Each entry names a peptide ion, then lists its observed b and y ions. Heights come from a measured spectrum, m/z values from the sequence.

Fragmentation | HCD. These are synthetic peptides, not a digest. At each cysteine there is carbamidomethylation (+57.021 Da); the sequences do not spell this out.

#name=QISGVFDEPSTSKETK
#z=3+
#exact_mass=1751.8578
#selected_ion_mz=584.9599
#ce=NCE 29
147.113 ... 28 (y1), 242.150 ... 13 (b2)
248.160 ... 24 (y2), 329.182 ... 3 (b3)
377.203 ... 5 (y3), 386.203 ... 13 (b4)
439.235 ... 75 (y8 2+), 503.756 ... 10 (y9 2+)
561.270 ... 25 (y10 2+), 592.330 ... 10 (y5)
634.804 ... 100 (y11 2+), 684.338 ... 17 (y12 2+)
693.378 ... 14 (y6), 712.849 ... 18 (y13 2+)
747.367 ... 12 (b7), 756.365 ... 62 (y14 2+)
780.410 ... 25 (y7), 812.907 ... 5 (y15 2+)
876.410 ... 4 (b8), 877.463 ... 88 (y8)
1006.505 ... 15 (y9), 1121.532 ... 16 (y10)
1268.600 ... 7 (y11)

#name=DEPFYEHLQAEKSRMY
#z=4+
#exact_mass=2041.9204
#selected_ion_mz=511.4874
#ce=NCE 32
182.081 ... 40 (y1), 245.077 ... 47 (b2)
313.122 ... 1 (y2), 342.679 ... 4 (y5 2+)
407.200 ... 2 (y6 2+), 421.549 ... 5 (y10 3+)
442.718 ... 5 (y7 2+), 464.563 ... 3 (y11 3+)
469.223 ... 4 (y3), 506.748 ... 5 (y8 2+)
518.917 ... 17 (y12 3+), 556.255 ... 19 (y4)
563.290 ... 18 (y9 2+), 567.940 ... 31 (y13 3+)
600.291 ... 100 (y14 3+), 631.819 ... 27 (y10 2+)
684.350 ... 12 (y5), 696.340 ... 24 (y11 2+)
777.872 ... 59 (y12 2+), 813.392 ... 8 (y6)
851.406 ... 41 (y13 2+), 884.429 ... 15 (y7)
1012.488 ... 10 (y8), 1125.572 ... 4 (y9)

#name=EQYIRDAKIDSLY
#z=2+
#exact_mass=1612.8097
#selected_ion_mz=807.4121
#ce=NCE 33
182.081 ... 23 (y1), 258.108 ... 73 (b2)
295.165 ... 34 (y2), 421.172 ... 24 (b3)
502.762 ... 7 (b8 2+), 559.304 ... 48 (b9 2+)
616.817 ... 63 (b10 2+), 660.333 ... 36 (b11 2+)
690.357 ... 22 (b5), 716.875 ... 25 (b12 2+)
738.403 ... 7 (y6), 742.891 ... 47 (y12 2+)
805.384 ... 56 (b6), 809.440 ... 8 (y7)
876.421 ... 64 (b7), 1004.516 ... 100 (b8)
1080.568 ... 10 (y9), 1117.600 ... 56 (b9)
1193.652 ... 7 (y10), 1232.627 ... 49 (b10)
1319.659 ... 17 (b11), 1356.716 ... 16 (y11)

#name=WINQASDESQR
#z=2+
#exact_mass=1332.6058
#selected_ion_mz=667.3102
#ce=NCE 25
175.119 ... 4 (y1), 300.171 ... 38 (b2)
303.178 ... 3 (y2), 390.210 ... 9 (y3)
414.214 ... 13 (b3), 517.729 ... 21 (y9 2+)
519.252 ... 9 (y4), 542.272 ... 9 (b4)
574.271 ... 4 (y10 2+), 613.309 ... 11 (b5)
634.279 ... 11 (y5), 721.311 ... 45 (y6)
792.348 ... 42 (y7), 815.368 ... 1 (b7)
920.407 ... 19 (y8), 944.411 ... 1 (b8)
1034.450 ... 100 (y9), 1147.534 ... 8 (y10)
1159.501 ... 3 (b10)

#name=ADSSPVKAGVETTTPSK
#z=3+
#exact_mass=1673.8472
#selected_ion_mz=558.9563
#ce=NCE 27
147.113 ... 2 (y1), 187.071 ... 32 (b2)
274.103 ... 7 (b3), 317.674 ... 2 (y6 2+)
331.198 ... 18 (y3), 361.135 ... 4 (b4)
432.245 ... 6 (y4), 533.293 ... 7 (y5)
559.806 ... 13 (y11 2+), 609.340 ... 5 (y12 2+)
634.341 ... 16 (y6), 657.867 ... 100 (y13 2+)
701.383 ... 23 (y14 2+), 744.899 ... 51 (y15 2+)
763.383 ... 13 (y7), 802.412 ... 12 (y16 2+)
813.410 ... 5 (b9), 862.452 ... 1 (y8)
912.479 ... 3 (b10), 919.473 ... 5 (y9)
990.510 ... 6 (y10), 1118.605 ... 2 (y11)

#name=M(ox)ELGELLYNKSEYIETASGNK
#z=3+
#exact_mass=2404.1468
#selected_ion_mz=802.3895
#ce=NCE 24
261.156 ... 2 (y2), 277.085 ... 11 (b2)
390.169 ... 9 (b3), 405.209 ... 2 (y4)
476.246 ... 2 (y5), 576.233 ... 2 (b5)
577.294 ... 3 (y6), 689.317 ... 3 (b6)
706.337 ... 7 (y7), 712.342 ... 2 (b12 2+)
720.852 ... 2 (y13 2+), 802.401 ... 100 (b7)
819.421 ... 4 (y8), 858.926 ... 5 (y15 2+)
915.468 ... 6 (y16 2+), 965.465 ... 1 (b8)
979.989 ... 3 (y17 2+), 982.484 ... 6 (y9)
1008.500 ... 23 (y18 2+), 1065.042 ... 15 (y19 2+)
1111.527 ... 2 (y10), 1129.563 ... 2 (y20 2+)
1198.559 ... 3 (y11)

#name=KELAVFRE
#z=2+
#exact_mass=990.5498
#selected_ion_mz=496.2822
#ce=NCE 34
148.060 ... 11 (y1), 258.145 ... 9 (b2)
304.162 ... 2 (y2), 371.229 ... 7 (b3)
422.756 ... 3 (b7 2+), 442.266 ... 2 (b4)
451.230 ... 13 (y3), 541.334 ... 2 (b5)
550.298 ... 21 (y4), 621.336 ... 53 (y5)
688.403 ... 1 (b6), 734.420 ... 100 (y6)
863.462 ... 73 (y7)

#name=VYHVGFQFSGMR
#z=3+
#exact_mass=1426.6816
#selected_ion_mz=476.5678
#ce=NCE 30
175.119 ... 24 (y1), 225.610 ... 3 (y4 2+)
263.139 ... 2 (b2), 299.144 ... 9 (y5 2+)
306.159 ... 5 (y2), 352.182 ... 2 (b6 2+)
363.181 ... 42 (y3), 400.198 ... 33 (b3)
416.211 ... 4 (b7 2+), 450.213 ... 100 (y4)
499.266 ... 11 (b4), 556.288 ... 19 (b5)
597.281 ... 83 (y5), 703.356 ... 26 (b6)
725.340 ... 6 (y6), 831.415 ... 17 (b7)
929.430 ... 4 (y8), 1028.498 ... 2 (y9)

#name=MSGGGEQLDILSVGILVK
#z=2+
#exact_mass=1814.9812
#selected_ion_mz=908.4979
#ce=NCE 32
147.113 ... 35 (y1), 219.080 ... 11 (b2)
246.181 ... 31 (y2), 276.101 ... 6 (b3)
359.265 ... 44 (y3), 472.349 ... 11 (y4)
519.187 ... 12 (b6), 529.371 ... 88 (y5)
628.439 ... 31 (y6), 647.245 ... 17 (b7)
715.471 ... 70 (y7), 760.329 ... 8 (b8)
828.555 ... 82 (y8), 875.356 ... 13 (b9)
941.639 ... 42 (y9), 988.440 ... 10 (b10)
1056.666 ... 100 (y10), 1101.525 ... 7 (b11)
1169.750 ... 64 (y11), 1297.809 ... 37 (y12)
1344.646 ... 7 (b14), 1426.852 ... 6 (y13)
1483.873 ... 11 (y14), 1597.916 ... 10 (y16)

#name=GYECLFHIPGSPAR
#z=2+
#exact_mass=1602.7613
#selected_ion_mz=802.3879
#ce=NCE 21
175.119 ... 4 (y1), 343.209 ... 5 (y3)
350.135 ... 2 (b3), 584.315 ... 100 (y6)
623.249 ... 6 (b5), 627.824 ... 11 (y11 2+)
692.346 ... 5 (y12 2+), 697.399 ... 20 (y7)
770.318 ... 7 (b6), 834.458 ... 18 (y8)
907.377 ... 15 (b7), 981.526 ... 12 (y9)
1020.461 ... 59 (b8), 1094.611 ... 3 (y10)